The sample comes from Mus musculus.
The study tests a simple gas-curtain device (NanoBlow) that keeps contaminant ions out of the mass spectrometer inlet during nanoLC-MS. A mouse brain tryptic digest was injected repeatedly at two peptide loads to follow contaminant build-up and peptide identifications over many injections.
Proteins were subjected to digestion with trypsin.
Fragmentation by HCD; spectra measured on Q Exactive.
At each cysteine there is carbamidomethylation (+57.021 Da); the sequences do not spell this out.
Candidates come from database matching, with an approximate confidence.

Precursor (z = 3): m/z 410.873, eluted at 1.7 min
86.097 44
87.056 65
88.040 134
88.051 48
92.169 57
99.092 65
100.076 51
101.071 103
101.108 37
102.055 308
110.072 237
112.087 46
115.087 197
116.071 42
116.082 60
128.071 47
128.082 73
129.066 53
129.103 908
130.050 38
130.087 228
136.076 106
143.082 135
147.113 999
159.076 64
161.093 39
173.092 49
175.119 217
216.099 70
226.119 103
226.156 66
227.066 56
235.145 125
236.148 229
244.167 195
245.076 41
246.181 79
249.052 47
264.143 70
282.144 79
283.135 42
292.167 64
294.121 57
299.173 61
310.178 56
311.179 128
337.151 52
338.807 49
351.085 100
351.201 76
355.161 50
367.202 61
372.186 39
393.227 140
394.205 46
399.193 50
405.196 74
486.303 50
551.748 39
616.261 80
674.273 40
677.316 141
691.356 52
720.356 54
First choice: KNEEDENKPK (0.99)
Intensity explained: 49% | Order not shown by the fragments: N2-E3, E4-D5, N7-K8
What each peak is:
ion	m/z
y1+	147.11
y2+	244.17
y4+	486.30
y9++	551.75
b3+	372.19
b5+	616.26
y1-H2O+	129.10
y1-NH3+	130.09
y2-H2O+	226.16
y4-NH3++	235.15
y5-H2O++	299.17
b2-NH3+	226.12
b3-NH3+	355.16
a1+	101.11
precursor-NH3+++	405.20
imm. N	87.06
imm. D	88.04
imm. E	102.06